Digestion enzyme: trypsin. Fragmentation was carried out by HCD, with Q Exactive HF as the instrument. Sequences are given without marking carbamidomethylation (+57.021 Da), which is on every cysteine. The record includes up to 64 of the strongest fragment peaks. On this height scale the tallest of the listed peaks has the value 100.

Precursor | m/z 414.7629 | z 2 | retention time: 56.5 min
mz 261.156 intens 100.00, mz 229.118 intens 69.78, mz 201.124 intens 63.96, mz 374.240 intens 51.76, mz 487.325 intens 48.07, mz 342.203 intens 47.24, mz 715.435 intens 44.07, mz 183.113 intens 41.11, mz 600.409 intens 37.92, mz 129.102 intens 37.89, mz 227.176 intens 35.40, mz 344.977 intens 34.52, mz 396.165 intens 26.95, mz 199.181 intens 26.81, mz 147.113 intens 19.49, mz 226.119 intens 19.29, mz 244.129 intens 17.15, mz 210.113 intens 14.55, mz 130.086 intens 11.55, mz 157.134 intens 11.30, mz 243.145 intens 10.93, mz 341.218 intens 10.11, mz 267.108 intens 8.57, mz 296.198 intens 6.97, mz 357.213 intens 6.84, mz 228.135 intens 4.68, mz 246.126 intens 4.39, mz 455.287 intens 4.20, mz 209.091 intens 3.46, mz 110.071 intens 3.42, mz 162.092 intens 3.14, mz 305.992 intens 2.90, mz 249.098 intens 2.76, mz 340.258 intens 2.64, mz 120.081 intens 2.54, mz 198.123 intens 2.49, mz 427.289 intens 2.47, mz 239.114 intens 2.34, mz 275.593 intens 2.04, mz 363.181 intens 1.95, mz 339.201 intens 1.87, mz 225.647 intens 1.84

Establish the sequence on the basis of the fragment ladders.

In neutral form, the 2+ precursor at m/z 414.7629 has a mass of 827.511 Da.

Stepping through the y ions from the C-terminus, beginning from water plus a proton (19.018):
y1 147.113: +128.095 = K
y2 261.156: +114.043 = N
y3 374.240: +113.084 = L/I
y4 487.325: +113.085 = L/I
y5 600.409: +113.084 = L/I
y6 715.435: +115.026 = D
Remaining mass between the last y ion and MH+: 113.08 = L/I

b series, reading in from the N-terminus, initial value a proton (1.007):
b2 229.118: +228.111 = tentatively D + L/I, or E + V, or M + P, order unknown
b3 342.203: +113.085 = L/I
b4 455.287: +113.084 = L/I
MH+ minus water minus the last b ion: 355.22 = a gap of unknown composition

Result: LDILINK, 827.512 Da (calculated). The mass differences alone cannot distinguish L from I.

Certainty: 95%
Assignments: {"y1-H2O": 129.102, "y1-NH3": 130.086, "y1": 147.113, "internal-IL-CO": 199.181, "a2": 201.124, "internal-IL": 227.176, "internal-IN": 228.135, "b2": 229.118, "y2-H2O": 243.145, "y2-NH3": 244.129, "y2": 261.156, "internal-ILI": 340.258, "internal-LIN": 341.218, "b3": 342.203, "y3-NH3": 357.213, "y3": 374.240, "a4": 427.289, "b4": 455.287, "y4": 487.325, "y5": 600.409, "y6": 715.435}